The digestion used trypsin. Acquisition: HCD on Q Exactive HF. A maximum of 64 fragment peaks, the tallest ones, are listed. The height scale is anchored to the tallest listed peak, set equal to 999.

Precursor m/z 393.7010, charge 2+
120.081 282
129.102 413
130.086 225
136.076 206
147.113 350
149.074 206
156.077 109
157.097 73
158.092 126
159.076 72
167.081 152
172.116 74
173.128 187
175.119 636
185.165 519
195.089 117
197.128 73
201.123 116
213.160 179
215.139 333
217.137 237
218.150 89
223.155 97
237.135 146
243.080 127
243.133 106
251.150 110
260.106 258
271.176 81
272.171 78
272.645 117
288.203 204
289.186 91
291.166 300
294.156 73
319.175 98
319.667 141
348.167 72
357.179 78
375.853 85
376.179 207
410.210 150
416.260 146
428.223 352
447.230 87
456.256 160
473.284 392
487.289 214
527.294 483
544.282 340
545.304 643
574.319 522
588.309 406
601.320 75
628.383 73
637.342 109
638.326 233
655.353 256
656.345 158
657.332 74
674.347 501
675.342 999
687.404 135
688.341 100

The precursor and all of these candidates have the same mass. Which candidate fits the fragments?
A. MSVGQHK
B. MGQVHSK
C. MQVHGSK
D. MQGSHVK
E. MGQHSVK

Result: C, MQVHGSK. b and y ions with a match: 2 for A, 2 for B, 6 for C, 4 for D and 2 for E.

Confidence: 99%
Ions assigned:
y5: 527.294
y1-H2O: 129.102
y4: 428.223
y1: 147.113
y3: 291.166
b2: 260.106
y6: 655.353
y6-NH3: 638.326
y1-NH3: 130.086
y4-H2O: 410.210
y6-NH3++: 319.667
b2-NH3: 243.080
y6-H2O: 637.342
y6-H2O++: 319.175
internal VHG: 294.156